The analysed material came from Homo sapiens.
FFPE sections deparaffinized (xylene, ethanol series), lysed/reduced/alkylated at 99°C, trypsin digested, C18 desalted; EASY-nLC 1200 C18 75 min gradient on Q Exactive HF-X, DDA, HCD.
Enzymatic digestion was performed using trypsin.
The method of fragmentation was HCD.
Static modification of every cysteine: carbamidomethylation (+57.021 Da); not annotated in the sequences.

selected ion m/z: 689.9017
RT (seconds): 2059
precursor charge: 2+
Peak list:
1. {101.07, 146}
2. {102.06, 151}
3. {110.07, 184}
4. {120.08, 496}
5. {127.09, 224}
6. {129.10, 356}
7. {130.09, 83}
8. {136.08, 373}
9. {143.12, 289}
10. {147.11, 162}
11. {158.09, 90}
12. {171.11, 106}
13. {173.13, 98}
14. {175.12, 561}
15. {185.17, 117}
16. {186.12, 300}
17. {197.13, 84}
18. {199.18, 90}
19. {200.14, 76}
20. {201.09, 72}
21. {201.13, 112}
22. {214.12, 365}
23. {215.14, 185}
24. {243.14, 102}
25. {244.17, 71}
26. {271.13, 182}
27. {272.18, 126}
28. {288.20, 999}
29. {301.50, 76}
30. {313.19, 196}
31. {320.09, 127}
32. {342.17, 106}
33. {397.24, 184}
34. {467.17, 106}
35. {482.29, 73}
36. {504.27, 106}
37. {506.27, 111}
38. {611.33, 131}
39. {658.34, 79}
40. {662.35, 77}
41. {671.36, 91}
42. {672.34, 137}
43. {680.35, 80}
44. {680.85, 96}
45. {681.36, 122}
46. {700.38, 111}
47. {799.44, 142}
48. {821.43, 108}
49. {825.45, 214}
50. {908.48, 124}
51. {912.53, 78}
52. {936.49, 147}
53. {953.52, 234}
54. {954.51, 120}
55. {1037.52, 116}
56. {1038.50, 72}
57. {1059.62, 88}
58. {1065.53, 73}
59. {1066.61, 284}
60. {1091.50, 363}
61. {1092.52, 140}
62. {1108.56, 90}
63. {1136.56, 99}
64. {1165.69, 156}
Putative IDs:
- NVVLQTLEGHLR 99%
Mods: none
Error: +11.6 ppm
Matched intensity: 39%
Backbone bonds with an ion: 8 of 11
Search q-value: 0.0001
Source protein: Flotillin-2 (FLOT2, Q14254)
Position in protein: 101-112
Protein's organism: Homo sapiens
Precursor neutral mass: 1377.789 Da
Residues the ladder does not order: N1-V2, T6-L7, G9-H10
Peaks accounted for:
ion	m/z
Q immonium	101.07
E immonium	102.06
H immonium	110.07
y1-NH3	158.09
y1	175.12
a2	186.12
b2	214.12
y2	288.20
b3	313.19
y4	482.29
y5	611.33
y7	825.45
y8-NH3	936.49
y8	953.52
y9	1066.61
y10	1165.69